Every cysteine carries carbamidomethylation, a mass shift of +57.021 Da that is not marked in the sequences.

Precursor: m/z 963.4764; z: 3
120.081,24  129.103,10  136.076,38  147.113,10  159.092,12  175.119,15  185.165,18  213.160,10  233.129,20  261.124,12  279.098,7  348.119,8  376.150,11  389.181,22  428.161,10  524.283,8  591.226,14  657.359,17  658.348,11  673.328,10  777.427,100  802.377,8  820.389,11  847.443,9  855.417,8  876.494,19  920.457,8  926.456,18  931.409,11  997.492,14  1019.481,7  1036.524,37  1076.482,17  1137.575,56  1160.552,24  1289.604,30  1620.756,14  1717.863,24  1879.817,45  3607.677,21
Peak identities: y1 (175.119) | y4 (524.283) | y7 (777.427) | y8 (876.494) | y9 (1036.524) | y10 (1137.575) | b8 (855.417) | b9 (926.456) | b10 (997.492) | b11 (1160.552) | b12 (1289.604) | b15-18 (1620.756) | imm F (120.081) | imm Y (136.076)
Call: LTSTHSEVAAYEFTTLTCVPGVVSYR [90%]
Formula: C128H198N32O42S | Theoretical neutral mass: 2887.4062 Da | Precursor error: +0.4 ppm | Explained intensity: 53% | Neutral mass: 2887.407 Da | Order taken from the database: L1-V8, F13-L16, P20-V22, V23-Y25

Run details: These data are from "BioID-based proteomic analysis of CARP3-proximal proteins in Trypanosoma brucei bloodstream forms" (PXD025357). The origin of the sample is Trypanosoma brucei. BioID streptavidin enrichment; short SDS-PAGE single band, reduction, alkylation, in-gel trypsin digest; nanoLC C18 108 min gradient on Q Exactive, positive mode, top-12 data-dependent HCD. Sample details: material: cells; time: bloodstream form. The peptides result from digestion with trypsin. Spectrometer: Q Exactive. Multiply charged fragments may be listed at their singly charged m/z, since the data were charge-deconvoluted.